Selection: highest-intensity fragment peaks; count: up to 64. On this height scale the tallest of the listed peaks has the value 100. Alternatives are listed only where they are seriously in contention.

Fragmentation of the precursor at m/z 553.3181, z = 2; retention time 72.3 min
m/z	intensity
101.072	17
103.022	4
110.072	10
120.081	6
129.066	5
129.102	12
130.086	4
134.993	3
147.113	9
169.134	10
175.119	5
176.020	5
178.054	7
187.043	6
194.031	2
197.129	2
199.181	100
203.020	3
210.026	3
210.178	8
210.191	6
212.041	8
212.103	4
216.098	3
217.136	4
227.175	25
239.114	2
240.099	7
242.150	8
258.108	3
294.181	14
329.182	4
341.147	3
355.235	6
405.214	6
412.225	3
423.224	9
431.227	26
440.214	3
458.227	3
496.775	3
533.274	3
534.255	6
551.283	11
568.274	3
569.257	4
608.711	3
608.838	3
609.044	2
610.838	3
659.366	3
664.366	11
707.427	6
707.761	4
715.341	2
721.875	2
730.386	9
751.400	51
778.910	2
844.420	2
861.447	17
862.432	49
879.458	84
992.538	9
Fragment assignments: imm Q (101.072) | imm F (120.081) | y1-H2O (129.102) | y1-NH3 (130.086) | y1 (147.113) | a2 (199.181) | int QS (216.098) | b2 (227.175) | int QE-H2O (240.099) | int IQ (242.150) | int QE (258.108) | y2 (294.181) | int IQS (329.182) | b3 (355.235) | y3-H2O (405.214) | y3 (423.224) | y7-H2O++ (431.227) | int SLQE (458.227) | y8++ (496.775) | y4-H2O (533.274) | y4-NH3 (534.255) | y4 (551.283) | y5 (664.366) | y6 (751.400) | y7-H2O (861.447) | y7-NH3 (862.432) | y7 (879.458) | y8 (992.538)
Potential peptides:
1. LIQSLQEFK: 99%
Modified residues: none
Monoisotopic mass: 1104.6179 Da
Species: Homo sapiens

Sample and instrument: Biological source: Homo sapiens. Deep site-specific mapping of SUMO2/3 acceptor lysines in human U2OS cells using a lysine-deficient (K0) SUMO enrichment strategy, with analysis of co-modification by phosphorylation and other PTMs. Replicate preparations in several series were analysed both unfractionated and as peptide fractions. Experimental condition: strain: U2OS; material: cells; method: Q Exactive HF. Proteolytic enzyme: trypsin. Precursors were fragmented using HCD.